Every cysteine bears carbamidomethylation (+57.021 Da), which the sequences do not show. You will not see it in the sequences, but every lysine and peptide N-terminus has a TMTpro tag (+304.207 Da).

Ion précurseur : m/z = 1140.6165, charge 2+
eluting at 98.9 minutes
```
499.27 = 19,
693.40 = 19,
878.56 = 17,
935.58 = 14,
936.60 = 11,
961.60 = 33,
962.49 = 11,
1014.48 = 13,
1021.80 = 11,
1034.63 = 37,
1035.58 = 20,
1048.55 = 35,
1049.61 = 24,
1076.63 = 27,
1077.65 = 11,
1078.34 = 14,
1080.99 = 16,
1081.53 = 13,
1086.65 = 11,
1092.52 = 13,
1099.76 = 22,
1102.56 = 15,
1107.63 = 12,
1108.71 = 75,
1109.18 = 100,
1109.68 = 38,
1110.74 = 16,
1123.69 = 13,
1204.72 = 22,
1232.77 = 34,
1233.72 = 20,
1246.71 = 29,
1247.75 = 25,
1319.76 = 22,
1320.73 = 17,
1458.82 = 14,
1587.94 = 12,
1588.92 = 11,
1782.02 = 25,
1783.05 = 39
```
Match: SSVDELVGIDYSLM(ox)K
Certainty: 0.90
Calculated mass: 2279.2216 Da
Matched intensity: 36%
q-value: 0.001
Neutral mass: 2279.218 Da
Order not shown by the fragments: S1-D4, G8-I9, Y11-K15
Marked peaks:
```
499.27 = 19 [unassigned],
693.40 = 19 [b(4)],
878.56 = 17 [unassigned],
935.58 = 14 [b(6)],
936.60 = 11 [b(6) iso1],
961.60 = 33 [y(5)],
962.49 = 11 [y(5) iso1],
1014.48 = 13 [unassigned],
1021.80 = 11 [unassigned],
1034.63 = 37 [b(7)],
1035.58 = 20 [b(7) iso1],
1048.55 = 35 [unassigned],
1049.61 = 24 [unassigned],
1076.63 = 27 [y(6)],
1077.65 = 11 [y(6) iso1],
1078.34 = 14 [unassigned],
1080.99 = 16 [unassigned],
1081.53 = 13 [unassigned],
1086.65 = 11 [unassigned],
1092.52 = 13 [unassigned],
1099.76 = 22 [unassigned],
1102.56 = 15 [unassigned],
1107.63 = 12 [unassigned],
1108.71 = 75 [unassigned],
1109.18 = 100 [unassigned],
1109.68 = 38 [unassigned],
1110.74 = 16 [unassigned],
1123.69 = 13 [unassigned],
1204.72 = 22 [b(9)],
1232.77 = 34 [unassigned],
1233.72 = 20 [unassigned],
1246.71 = 29 [y(8)],
1247.75 = 25 [y(8) iso1],
1319.76 = 22 [b(10)],
1320.73 = 17 [b(10) iso1],
1458.82 = 14 [y(10)],
1587.94 = 12 [y(11)],
1588.92 = 11 [y(11) iso1],
1782.02 = 25 [unassigned],
1783.05 = 39 [unassigned]
```

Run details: Sample: Macaca mulatta. Conditions of this sample: run type: fraction series; material: seminal fluid; mixed conditions: pre-THC, moderate THC, heavy THC and post-discontinuation samples plus pooled reference. Peptides were produced with trypsin as the protease. Run on Orbitrap Fusion. Low-resolution MS/MS; allow 0.5 m/z on fragment masses.